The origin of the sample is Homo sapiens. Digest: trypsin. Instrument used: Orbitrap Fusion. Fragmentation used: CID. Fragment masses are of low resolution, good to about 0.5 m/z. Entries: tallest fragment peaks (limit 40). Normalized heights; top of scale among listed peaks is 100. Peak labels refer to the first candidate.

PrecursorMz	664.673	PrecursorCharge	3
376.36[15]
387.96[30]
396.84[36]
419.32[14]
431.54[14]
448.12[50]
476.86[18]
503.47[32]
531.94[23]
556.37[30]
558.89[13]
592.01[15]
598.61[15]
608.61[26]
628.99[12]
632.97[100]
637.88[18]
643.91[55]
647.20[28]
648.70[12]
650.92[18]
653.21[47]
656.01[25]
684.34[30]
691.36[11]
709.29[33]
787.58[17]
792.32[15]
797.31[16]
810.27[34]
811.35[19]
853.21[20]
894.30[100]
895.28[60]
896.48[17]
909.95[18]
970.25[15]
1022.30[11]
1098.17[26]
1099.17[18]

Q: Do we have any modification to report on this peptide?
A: Yes. To report: a TMT 6/10/11-plex tag on the N-terminus and carbamidomethylation on C7.

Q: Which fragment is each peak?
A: 419.32 = y3 +MLR; 556.37 = y4 +H; 684.34 = y5 +Q; 797.31 = y6 +I; 894.30 = y7 +P; 448.12 = y7(2+); 1022.30 = y8 +Q; 592.01 = y9(2+) +C[Carbamidomethyl]; 709.29 = b5; 810.27 = b6 +T; 970.25 = b7 +C[Carbamidomethyl]; 598.61 = b9(2+) +QP; 787.58 = b12(2+) +IQH; 853.21 = b13(2+) +M; 691.36 = b5-H2O; 792.32 = b6-H2O; 476.86 = b7-H2O(2+); 811.35 = b6 13C; 895.28 = y7 13C

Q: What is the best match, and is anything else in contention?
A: [TMT6plex]-SFSGTTC[Carbamidomethyl]QPIQHMLR
Reliability: near certain, 99%

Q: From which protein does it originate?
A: Protein virilizer homolog (VIRMA, Q69YN4), residues 1164 to 1178.